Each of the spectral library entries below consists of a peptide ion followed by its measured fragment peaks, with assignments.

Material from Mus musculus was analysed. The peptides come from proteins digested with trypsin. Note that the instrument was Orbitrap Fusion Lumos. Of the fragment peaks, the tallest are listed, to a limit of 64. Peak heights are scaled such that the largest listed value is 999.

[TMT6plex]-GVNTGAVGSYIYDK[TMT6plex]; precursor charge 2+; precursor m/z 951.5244
136.076	118	Imm-Y
138.055	61	?
173.150	49	?
175.119	30	?
175.157	30	?
176.160	47	?
186.153	54	?
188.160	103	?
216.098	33	int. NT
229.167	23	?
230.171	999	tag ion
248.181	70	?
259.197	89	a1
273.120	21	int. NTG
287.192	386	b1
290.114	45	int. GSY-H2O
308.124	33	int. GSY
331.255	30	?
344.157	25	int. NTGA
345.198	42	?
358.266	341	a2
376.277	688	y1
386.261	217	b2
403.288	26	?
430.287	21	?
455.282	24	?
458.282	28	?
472.309	71	a3
491.304	123	y2
500.249	23	?
500.304	260	b3
557.325	44	?
571.366	23	?
573.357	111	a4
601.352	120	b4
614.347	36	?
630.378	34	a5
654.367	194	y3
658.373	306	b5
701.416	202	a6
712.384	21	b6-NH3
729.410	361	b6
767.451	66	y4
800.484	59	a7
828.479	146	b7
830.496	27	?
885.500	97	b8
930.514	31	y5
944.535	44	a9
954.523	47	b9-H2O
955.514	27	b9-NH3
972.532	130	b9
1017.546	27	y6
1074.567	85	y7
1107.599	61	a10
1117.587	29	b10-H2O
1135.596	56	b10
1136.599	56	b10 13C
1173.635	32	y8
1174.639	35	y8 13C
1248.676	21	b11
1301.696	21	y10
1302.698	24	y10 13C
1527.775	25	?
Probability correct: 0.99

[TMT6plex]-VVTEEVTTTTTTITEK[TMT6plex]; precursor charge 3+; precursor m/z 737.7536
139.087	30	?
157.098	45	?
167.082	80	?
175.108	53	int. TT-CO
183.113	45	int. VT-H2O
185.093	329	int. TT-H2O
187.145	47	int. TI-CO
201.124	31	int. VT
203.103	77	int. TT
215.140	25	int. TI
224.104	23	?
230.171	308	tag ion
240.135	45	?
242.114	31	?
250.119	43	?
259.093	23	int. EE
268.130	111	?
286.141	65	?
301.245	57	a1
312.156	27	?
320.698	39	?
329.240	147	b1
351.167	23	?
369.178	23	?
376.277	360	y1
394.225	59	?
428.308	167	b2
443.759	47	?
485.278	62	?
487.309	31	y2-H2O
489.361	21	?
494.283	109	?
505.320	237	y2
511.345	38	b3-H2O
526.796	49	?
529.356	124	b3
535.802	52	?
562.341	27	?
577.320	22	?
577.822	22	?
586.326	40	?
588.357	27	y3-H2O
606.368	611	y3
630.404	37	a4
636.850	34	?
640.388	31	b4-H2O
658.399	332	b4
719.452	203	y4
759.447	101	a5
769.431	22	b5-H2O
787.442	999	b5
802.489	21	y5-H2O
820.500	136	y5
858.516	45	a6
885.522	20	?
886.511	390	b6
921.548	91	y6
943.533	28	?
969.547	100	b7-H2O
987.558	135	b7
1022.595	38	y7
1052.585	24	?
1070.595	61	b8-H2O
1088.608	30	b8
Probability correct: 0.99

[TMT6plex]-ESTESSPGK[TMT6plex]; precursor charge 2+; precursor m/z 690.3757
125.888	64	?
142.902	76	?
158.092	75	?
167.093	105	?
173.137	62	?
175.119	130	?
178.301	189	?
180.333	67	?
180.361	78	?
188.160	114	?
206.477	78	?
230.170	999	tag ion
246.156	120	?
319.659	68	?
331.219	161	a1
359.213	280	b1
376.276	323	y1
415.273	66	?
435.494	68	?
446.246	103	b2
477.323	121	?
501.764	75	?
513.739	66	?
530.350	524	y3
547.292	135	b3
576.392	165	?
587.282	77	?
617.383	153	y4
626.332	283	?
629.296	93	?
643.103	80	?
647.429	308	?
649.157	76	?
673.407	218	?
675.372	86	?
676.335	280	b4
704.414	209	y5
761.971	72	?
763.365	280	b5
822.406	118	a6
832.389	121	b6-H2O
850.398	160	b6
934.504	92	y7
994.008	77	?
1221.613	169	?
1222.615	264	?
Probability correct: 0.99